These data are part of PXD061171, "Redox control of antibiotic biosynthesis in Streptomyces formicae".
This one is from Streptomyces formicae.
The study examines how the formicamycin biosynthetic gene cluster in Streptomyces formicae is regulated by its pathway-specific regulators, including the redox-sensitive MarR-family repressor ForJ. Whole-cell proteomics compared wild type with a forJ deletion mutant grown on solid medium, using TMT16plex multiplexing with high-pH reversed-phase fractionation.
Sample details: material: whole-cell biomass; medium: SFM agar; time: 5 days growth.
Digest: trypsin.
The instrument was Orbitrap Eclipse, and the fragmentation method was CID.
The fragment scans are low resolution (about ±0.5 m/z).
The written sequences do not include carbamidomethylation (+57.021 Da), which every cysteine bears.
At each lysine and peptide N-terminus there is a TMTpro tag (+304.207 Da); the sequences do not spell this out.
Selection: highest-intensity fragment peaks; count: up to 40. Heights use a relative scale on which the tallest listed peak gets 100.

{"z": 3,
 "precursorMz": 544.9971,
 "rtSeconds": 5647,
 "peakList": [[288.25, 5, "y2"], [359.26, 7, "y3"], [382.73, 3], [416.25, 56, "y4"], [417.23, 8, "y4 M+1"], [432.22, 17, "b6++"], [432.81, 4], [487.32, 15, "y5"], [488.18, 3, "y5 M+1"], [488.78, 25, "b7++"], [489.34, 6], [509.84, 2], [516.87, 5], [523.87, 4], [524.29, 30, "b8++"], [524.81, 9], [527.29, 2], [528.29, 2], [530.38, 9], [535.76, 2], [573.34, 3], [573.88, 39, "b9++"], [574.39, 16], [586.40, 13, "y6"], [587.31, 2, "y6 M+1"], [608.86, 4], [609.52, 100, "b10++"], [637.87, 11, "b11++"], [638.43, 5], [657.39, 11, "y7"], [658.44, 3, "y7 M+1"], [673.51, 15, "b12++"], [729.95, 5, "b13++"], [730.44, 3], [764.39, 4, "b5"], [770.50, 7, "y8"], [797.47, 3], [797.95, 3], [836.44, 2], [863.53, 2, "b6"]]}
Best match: YPGAAVLAVAGALR
Confidence in the match: confident, 99%
Other candidates: none found
Mods: only the fixed ones | Chemical formula: C69[13C]7H126N18[15N]2O19 | Intensity explained: 82% | Cleavages seen: 9 of 13 | Protein match: Bifunctional NAD(P)H-hydrate repair enzyme (nnrD, A0ABY3WGG4) | Organism: Streptomyces formicae | Observed mass: 1631.969 Da | Order not shown by the fragments: Y1-A5